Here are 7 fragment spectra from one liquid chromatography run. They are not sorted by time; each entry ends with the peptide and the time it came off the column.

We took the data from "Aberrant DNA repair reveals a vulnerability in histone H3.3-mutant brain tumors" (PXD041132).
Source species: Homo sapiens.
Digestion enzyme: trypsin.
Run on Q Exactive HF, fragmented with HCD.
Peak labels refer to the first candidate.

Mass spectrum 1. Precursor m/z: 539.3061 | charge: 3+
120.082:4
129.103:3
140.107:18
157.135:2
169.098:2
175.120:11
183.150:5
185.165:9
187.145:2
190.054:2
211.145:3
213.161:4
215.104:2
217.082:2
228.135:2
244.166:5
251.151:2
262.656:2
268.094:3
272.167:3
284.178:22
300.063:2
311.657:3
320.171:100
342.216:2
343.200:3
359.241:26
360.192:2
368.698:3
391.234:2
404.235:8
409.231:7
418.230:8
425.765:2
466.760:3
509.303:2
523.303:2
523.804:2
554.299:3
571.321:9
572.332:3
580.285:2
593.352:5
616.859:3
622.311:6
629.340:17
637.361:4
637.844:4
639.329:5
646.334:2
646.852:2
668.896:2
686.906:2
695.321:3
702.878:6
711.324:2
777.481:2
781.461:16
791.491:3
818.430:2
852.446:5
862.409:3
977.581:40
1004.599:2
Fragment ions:
y1+ +R	175.120
y2+ +K(+56.03)	359.241
y4+ +PD	571.321
y6+ +PI	781.461
y6++	391.234
y8+ +PV	977.581
b4++	262.656
b5+ +D	639.329
b5++	320.171
b6++ +P	368.698
b7++ +V	418.230
b8++ +P	466.760
b9++ +I	523.303
b11++ +PD	629.340
y2-NH3+	342.216
y4-NH3+	554.299
b5-NH3+	622.311
b5-NH3++	311.657
b7-NH3+	818.430
b7-H2O++	409.231
PI-CO internal	183.150
PI internal	211.145
b9++ M+1	523.804
ID: RRPNDPVPIPDK(+56.03)R (prob. 0.90)
Elution time: 41.8 minutes

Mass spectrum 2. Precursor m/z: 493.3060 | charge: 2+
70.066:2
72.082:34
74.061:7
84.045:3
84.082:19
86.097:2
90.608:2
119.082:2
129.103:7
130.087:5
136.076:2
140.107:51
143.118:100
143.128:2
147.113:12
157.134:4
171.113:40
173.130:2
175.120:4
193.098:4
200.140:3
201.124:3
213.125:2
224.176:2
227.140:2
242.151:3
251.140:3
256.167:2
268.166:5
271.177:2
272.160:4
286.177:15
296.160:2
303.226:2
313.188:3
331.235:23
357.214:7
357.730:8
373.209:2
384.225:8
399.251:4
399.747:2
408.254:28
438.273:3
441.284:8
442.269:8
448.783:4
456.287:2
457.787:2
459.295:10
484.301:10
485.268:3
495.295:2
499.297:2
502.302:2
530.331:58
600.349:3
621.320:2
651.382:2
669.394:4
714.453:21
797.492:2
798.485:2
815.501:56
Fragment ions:
y1+ +K	147.113
y2+ +K(+56.03)	331.235
y3+ +Q	459.295
y4+ +A	530.331
y5+ +K(+56.03)	714.453
y5++	357.730
y6+ +T	815.501
y6++	408.254
y7++ +V	457.787
b2+ +AV	171.113
b3+ +T	272.160
b4+ +K(+56.03)	456.287
y1-H2O+	129.103
y1-NH3+	130.087
y3-H2O+	441.284
y3-NH3+	442.269
y6-H2O+	797.492
y6-H2O++	399.251
y7-H2O++	448.783
b4-H2O+	438.273
a2+	143.118
p-H2O++	484.301
VT-CO internal	173.130
VT internal	201.124
K(+56.03)A internal	256.167
TK(+56.03)-H2O internal	268.166
TK(+56.03) internal	286.177
QK(+56.03) internal	313.188
TK(+56.03)A internal	357.214
K(+56.03)AQ internal	384.225
immonium V	72.082
immonium T	74.061
immonium Q-NH3	84.045
immonium K-NH3	84.082
ID: AVTK(+56.03)AQK(+56.03)K (prob. 0.90)
Elution time: 31.7 minutes

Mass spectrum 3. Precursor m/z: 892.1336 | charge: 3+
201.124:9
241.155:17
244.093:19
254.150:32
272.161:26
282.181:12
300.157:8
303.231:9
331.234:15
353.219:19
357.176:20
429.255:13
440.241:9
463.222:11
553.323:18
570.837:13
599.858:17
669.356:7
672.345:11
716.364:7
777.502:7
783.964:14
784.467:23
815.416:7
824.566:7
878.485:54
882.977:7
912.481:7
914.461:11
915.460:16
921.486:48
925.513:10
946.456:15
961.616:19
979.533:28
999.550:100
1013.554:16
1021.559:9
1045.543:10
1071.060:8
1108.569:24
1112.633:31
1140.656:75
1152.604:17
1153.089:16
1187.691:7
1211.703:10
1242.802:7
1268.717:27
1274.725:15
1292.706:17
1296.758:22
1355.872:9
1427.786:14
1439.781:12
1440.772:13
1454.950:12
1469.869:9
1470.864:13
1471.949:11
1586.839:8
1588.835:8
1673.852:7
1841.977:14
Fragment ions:
y3+ +QHR	440.241
y4+ +L	553.323
y7+ +PLD	878.485
y8+ +T	979.533
y9+ +E	1108.569
y10+ +K(+56.03)	1292.706
y11+ +F	1439.781
y12+ +F	1586.839
y13+ +S	1673.852
y15+ +PA	1841.977
y15++	921.486
y16++ +K(+56.03)	1013.554
y17++ +D	1071.060
y18++ +Y	1152.604
b3+ +AVT	272.161
b3-H2O+	254.150
b4-H2O+	353.219
b7-H2O+	815.416
b8-H2O+	912.481
DLQ internal	357.176
YDK(+56.03) internal	463.222
y11+ M+1	1440.772
ID: AVTVYDK(+56.03)PASFFK(+56.03)ETPLDLQHR (prob. 0.90)
Elution time: 63.6 minutes

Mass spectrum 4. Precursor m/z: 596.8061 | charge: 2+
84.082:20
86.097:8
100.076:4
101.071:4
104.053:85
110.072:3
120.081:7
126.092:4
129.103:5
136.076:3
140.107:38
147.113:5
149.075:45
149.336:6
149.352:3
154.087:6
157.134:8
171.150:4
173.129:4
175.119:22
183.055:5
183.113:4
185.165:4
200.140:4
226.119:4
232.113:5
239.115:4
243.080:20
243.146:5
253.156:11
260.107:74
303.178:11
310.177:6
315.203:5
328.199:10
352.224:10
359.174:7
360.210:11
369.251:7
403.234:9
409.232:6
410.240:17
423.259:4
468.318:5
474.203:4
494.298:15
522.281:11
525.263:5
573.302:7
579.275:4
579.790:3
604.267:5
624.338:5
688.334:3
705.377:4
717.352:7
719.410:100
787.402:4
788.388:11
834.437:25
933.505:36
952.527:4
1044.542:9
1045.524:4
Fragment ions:
y1+ +K	147.113
y2+ +Y	310.177
y3+ +K(+56.03)	494.298
y5+ +PQ	719.410
y5++	360.210
y6+ +D	834.437
y7+ +V	933.505
b2+ +MQ	260.107
b3+ +V	359.174
b4+ +D	474.203
y1-H2O+	129.103
y8-NH3+	1044.542
y8-H2O++	522.281
b2-NH3+	243.080
a2+	232.113
PQ internal	226.119
PQK(+56.03) internal	410.240
PQK(+56.03)Y internal	573.302
immonium K-NH3	84.082
immonium Q	101.071
immonium M	104.053
immonium Y	136.076
ID: MQVDPQK(+56.03)YK (prob. 0.90)
Elution time: 41.4 minutes

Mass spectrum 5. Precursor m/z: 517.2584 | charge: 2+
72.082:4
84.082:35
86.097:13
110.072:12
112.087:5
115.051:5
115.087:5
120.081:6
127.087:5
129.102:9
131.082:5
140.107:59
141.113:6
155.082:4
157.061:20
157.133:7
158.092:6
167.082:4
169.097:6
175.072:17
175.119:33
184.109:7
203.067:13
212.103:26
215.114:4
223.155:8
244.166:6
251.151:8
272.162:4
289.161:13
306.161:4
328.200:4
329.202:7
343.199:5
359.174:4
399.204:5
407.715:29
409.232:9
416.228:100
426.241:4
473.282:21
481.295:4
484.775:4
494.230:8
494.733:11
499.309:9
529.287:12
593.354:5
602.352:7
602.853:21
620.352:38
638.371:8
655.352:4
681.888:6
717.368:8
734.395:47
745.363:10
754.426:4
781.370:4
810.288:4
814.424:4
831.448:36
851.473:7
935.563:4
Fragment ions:
y1+ +R	175.119
y2+ +N	289.161
y3+ +K(+56.03)	473.282
y4+ +F	620.352
y5+ +N	734.395
y6+ +P	831.448
y6++	416.228
b2+ +SD	203.067
y1-NH3+	158.092
y5-NH3+	717.368
y6-NH3+	814.424
y6-NH3++	407.715
a2+	175.072
PN-CO internal	184.109
PN internal	212.103
PNF internal	359.174
immonium R-NH3	112.087
immonium F	120.081
ID: SDPNFK(+56.03)NR (prob. 0.90)
Elution time: 35.0 minutes

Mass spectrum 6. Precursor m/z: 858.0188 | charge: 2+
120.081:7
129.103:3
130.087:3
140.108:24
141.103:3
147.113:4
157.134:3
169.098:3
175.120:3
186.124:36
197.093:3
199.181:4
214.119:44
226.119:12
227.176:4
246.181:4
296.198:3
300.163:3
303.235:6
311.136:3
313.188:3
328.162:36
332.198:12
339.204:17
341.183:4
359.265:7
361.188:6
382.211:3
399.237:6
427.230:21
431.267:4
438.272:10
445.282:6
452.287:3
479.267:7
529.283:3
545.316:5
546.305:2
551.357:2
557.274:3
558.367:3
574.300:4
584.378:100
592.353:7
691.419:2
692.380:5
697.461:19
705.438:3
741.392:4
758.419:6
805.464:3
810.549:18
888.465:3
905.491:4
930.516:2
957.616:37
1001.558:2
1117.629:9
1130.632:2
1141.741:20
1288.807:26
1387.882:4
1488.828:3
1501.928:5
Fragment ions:
y1+ +K	147.113
y2+ +V	246.181
y3+ +I	359.265
y5+ +PQ	584.378
y6+ +I	697.461
y7+ +I	810.549
y8+ +F	957.616
y9+ +K(+56.03)	1141.741
y10+ +F	1288.807
y11+ +V	1387.882
y12+ +N	1501.928
b2+ +NV	214.119
b3+ +N	328.162
b4+ +V	427.230
b5+ +F	574.300
b6+ +K(+56.03)	758.419
b7+ +F	905.491
y1-H2O+	129.103
y1-NH3+	130.087
b2-NH3+	197.093
b3-NH3+	311.136
b5-NH3+	557.274
b6-NH3+	741.392
b7-NH3+	888.465
b8-NH3+	1001.558
a2+	186.124
a3+	300.163
a4+	399.237
a5+	546.305
II-CO internal	199.181
PQ internal	226.119
II internal	227.176
VNV internal	313.188
FK(+56.03) internal	332.198
IPQ internal	339.204
NVF internal	361.188
VFK(+56.03) internal	431.267
PQIV internal	438.272
K(+56.03)FI internal	445.282
IIPQ internal	452.287
FK(+56.03)F internal	479.267
K(+56.03)FII internal	558.367
FK(+56.03)FI internal	592.353
immonium F	120.081
ID: NVNVFK(+56.03)FIIPQIVK (prob. 0.90)
Elution time: 67.7 minutes

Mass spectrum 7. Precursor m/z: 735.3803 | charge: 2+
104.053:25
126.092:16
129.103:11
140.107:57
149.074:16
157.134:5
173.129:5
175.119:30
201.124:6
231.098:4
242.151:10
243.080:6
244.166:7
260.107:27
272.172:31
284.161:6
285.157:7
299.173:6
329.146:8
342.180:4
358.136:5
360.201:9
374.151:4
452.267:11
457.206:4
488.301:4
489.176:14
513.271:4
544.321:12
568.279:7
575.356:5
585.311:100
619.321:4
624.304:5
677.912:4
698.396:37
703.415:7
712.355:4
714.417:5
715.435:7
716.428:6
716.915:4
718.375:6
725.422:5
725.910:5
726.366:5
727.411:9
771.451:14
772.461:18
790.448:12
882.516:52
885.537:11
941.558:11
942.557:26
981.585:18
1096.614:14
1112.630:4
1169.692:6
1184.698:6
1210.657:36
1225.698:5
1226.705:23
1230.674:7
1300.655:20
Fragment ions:
y1+ +R	175.119
y3+ +GQ	360.201
y5+ +PQ	585.311
y6+ +L	698.396
y7+ +K(+56.03)	882.516
y8+ +V	981.585
y9+ +D	1096.614
y10+ +N	1210.657
b2+ +MQ	260.107
b3+ +N	374.151
b4+ +D	489.176
b2-NH3+	243.080
NDV internal	329.146
QND internal	358.136
QNDV internal	457.206
NDVK(+56.03) internal	513.271
immonium M	104.053
ID: MQNDVK(+56.03)LPQGQR (prob. 0.90)
Elution time: 40.3 minutes